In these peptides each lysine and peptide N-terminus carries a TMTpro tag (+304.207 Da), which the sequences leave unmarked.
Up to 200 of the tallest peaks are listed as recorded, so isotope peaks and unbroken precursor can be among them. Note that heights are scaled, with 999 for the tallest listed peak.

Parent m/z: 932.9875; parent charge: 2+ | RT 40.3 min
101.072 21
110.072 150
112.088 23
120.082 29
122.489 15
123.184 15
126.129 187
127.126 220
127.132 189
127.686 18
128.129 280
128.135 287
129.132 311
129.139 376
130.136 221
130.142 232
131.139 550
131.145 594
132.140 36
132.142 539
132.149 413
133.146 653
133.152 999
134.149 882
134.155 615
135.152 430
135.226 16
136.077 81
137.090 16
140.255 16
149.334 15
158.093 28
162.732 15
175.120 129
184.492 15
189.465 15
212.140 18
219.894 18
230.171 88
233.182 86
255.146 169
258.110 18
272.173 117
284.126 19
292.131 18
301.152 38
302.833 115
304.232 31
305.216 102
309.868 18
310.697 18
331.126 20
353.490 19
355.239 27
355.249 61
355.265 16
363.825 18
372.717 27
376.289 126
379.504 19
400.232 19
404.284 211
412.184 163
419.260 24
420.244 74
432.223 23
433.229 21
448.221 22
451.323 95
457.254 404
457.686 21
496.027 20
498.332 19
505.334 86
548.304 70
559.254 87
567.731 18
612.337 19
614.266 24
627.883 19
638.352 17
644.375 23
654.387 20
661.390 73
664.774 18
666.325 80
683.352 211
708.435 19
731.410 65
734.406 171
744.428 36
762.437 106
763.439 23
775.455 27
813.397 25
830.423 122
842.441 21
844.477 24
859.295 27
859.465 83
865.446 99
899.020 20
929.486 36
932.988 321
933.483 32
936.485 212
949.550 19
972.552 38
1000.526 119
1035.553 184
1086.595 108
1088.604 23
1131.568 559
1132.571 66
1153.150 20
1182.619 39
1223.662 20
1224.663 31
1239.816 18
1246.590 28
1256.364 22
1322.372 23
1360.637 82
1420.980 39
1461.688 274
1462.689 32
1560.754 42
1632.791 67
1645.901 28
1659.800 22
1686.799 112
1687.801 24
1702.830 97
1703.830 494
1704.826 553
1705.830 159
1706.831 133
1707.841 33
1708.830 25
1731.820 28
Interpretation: VTGGDMAVFPEGQPR
Assignment confidence: 99%
Precursor error: +7.0 ppm | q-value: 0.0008 | From protein: Papilin (Papln, Q9EPX2) | Protein positions: 989-1003 | Taxon: Mus musculus | Stretches of unproven order: P10-E11
Peak labels: [(175.12, "y1"), (272.17, "y2"), (400.23, "y3"), (457.25, "y4"), (683.35, "y6"), (830.42, "y7"), (929.49, "y8"), (1000.53, "y9"), (1131.57, "y10"), (1246.59, "y11"), (1360.64, "y13"), (1461.69, "y14"), (404.28, "b1"), (505.33, "b2"), (734.41, "b5"), (865.45, "b6"), (936.49, "b7"), (1035.55, "b8"), (1182.62, "b9"), (158.09, "y1-NH3"), (255.15, "y2-NH3"), (666.33, "y6-NH3"), (813.40, "y7-NH3"), (376.29, "a1"), (932.99, "precursor 2+"), (284.13, "int PEG"), (331.13, "int TGGD"), (412.18, "int PEGQ"), (101.07, "imm. Q"), (112.09, "imm. R-NH3"), (120.08, "imm. F"), (305.22, "whole tag"), (126.13, "reporter ion"), (127.13, "reporter ion"), (127.13, "reporter ion"), (128.13, "reporter ion"), (128.14, "reporter ion"), (129.13, "reporter ion"), (129.14, "reporter ion"), (130.14, "reporter ion"), (130.14, "reporter ion"), (131.14, "reporter ion"), (131.15, "reporter ion"), (132.14, "reporter ion"), (132.14, "reporter ion"), (132.15, "reporter ion"), (133.15, "reporter ion"), (133.15, "reporter ion"), (134.15, "reporter ion"), (134.16, "reporter ion"), (135.15, "reporter ion"), (933.48, "precursor 2+ 13C"), (1132.57, "y10 13C"), (1462.69, "y14 13C")]
Probably mixed in: NELTYQM(ox)EQDHNLQSVLQER/3 at m/z 932.47, with y3 432.22, b2 548.30, y5 644.38, b3 661.39, y6 731.41, b4 762.44, y7 859.47, y8 972.55, y9 1086.60, y10 1223.66

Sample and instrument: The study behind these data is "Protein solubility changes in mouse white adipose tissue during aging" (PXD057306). Sample from Mus musculus. The sample: run type: fraction series; material: white adipose tissue; fraction: basic pH reverse phase fraction 26. enzyme=trypsin. Mass spectrometer: Q Exactive HF. Fragmentation method: HCD.